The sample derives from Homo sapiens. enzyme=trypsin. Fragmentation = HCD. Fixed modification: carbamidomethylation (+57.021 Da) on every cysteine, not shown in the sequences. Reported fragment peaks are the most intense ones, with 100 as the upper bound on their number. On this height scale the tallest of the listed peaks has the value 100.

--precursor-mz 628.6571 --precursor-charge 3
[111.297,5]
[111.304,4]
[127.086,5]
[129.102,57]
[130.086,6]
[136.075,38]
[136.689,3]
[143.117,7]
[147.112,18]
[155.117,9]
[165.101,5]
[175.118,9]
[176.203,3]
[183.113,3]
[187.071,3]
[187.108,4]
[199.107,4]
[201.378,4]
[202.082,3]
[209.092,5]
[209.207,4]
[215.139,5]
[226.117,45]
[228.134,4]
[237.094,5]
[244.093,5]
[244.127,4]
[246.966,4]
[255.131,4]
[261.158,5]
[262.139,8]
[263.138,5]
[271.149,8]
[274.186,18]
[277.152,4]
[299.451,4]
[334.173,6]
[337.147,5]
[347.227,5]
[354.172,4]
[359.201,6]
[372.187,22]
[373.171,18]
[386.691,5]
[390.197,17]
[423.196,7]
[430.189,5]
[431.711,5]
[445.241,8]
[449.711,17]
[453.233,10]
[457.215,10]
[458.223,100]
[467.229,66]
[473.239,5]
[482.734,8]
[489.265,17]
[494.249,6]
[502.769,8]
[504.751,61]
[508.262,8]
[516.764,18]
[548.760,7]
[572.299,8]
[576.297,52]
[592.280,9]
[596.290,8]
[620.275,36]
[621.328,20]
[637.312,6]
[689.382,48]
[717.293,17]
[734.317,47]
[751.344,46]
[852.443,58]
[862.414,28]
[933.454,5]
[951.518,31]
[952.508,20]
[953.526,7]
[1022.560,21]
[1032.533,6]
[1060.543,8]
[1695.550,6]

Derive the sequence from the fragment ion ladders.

A precursor at m/z 628.6571 with charge 3+ means a neutral mass of 1882.949 Da.

y ladder (C-terminus first), start = water + proton (19.018):
y1 147.112: +128.094 = K
y2 262.139: +115.027 = D
y3 390.197: +128.058 = Q
y4 489.265: +99.068 = V
y5 576.297: +87.032 = S
y6 689.382: +113.085 = L/I
y7 852.443: +163.061 = Y
y8 951.518: +99.075 = V
From the last y ion to the whole peptide (MH+): 932.44 = a gap, left open

b ladder from the N-terminus, baseline proton = 1.007:
b2 271.149: +270.142 = a gap that may be N + R (this step gives no order)
b(n) 457.215: +186.066 = a gap that may be W, or A + D, or E + G (this step gives no order)
b(n) 620.275: +163.060 = Y
b(n) 734.317: +114.042 = N
b(n) 862.414: +128.097 = K
b(n) 933.454: +71.040 = A

Result: <gap 270.142><gap 186.066>YNKAVYLSVQDK, incomplete where a mass is shown. Each L may be isoleucine.

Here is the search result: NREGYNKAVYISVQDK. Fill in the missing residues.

The gap of 270.142 is NR, calculated 270.144.
The gap of 186.066 is EG, calculated 186.064.
The whole peptide comes to 1882.954 Da, against 1882.949 measured.

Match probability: 99%
Ions assigned: y(1)-H2O at 129.102; y(1)-NH3 at 130.086; immonium Y at 136.075; y(1) at 147.112; internal EG at 187.071; internal SV at 187.108; internal VQ at 228.134; internal QD at 244.093; y(2)-H2O at 244.127; y(2) at 262.139; internal VY at 263.138; b(2) at 271.149; internal YI at 277.152; internal AVY at 334.173; y(3)-H2O at 372.187; y(3)-NH3 at 373.171; y(3) at 390.197; b(7)-NH3 2+ at 423.196; internal SVQD at 430.189; b(7) 2+ at 431.711; b(4) at 457.215; b(8)-H2O 2+ at 458.223; b(8) 2+ at 467.229; y(4) at 489.265; y(9)-H2O 2+ at 502.769; b(9) 2+ at 516.764; y(5) at 576.297; a(5) at 592.280; b(5) at 620.275; y(6) at 689.382; b(6)-NH3 at 717.293; b(6) at 734.317; y(7) at 852.443; b(7) at 862.414; b(8) at 933.454; y(8) at 951.518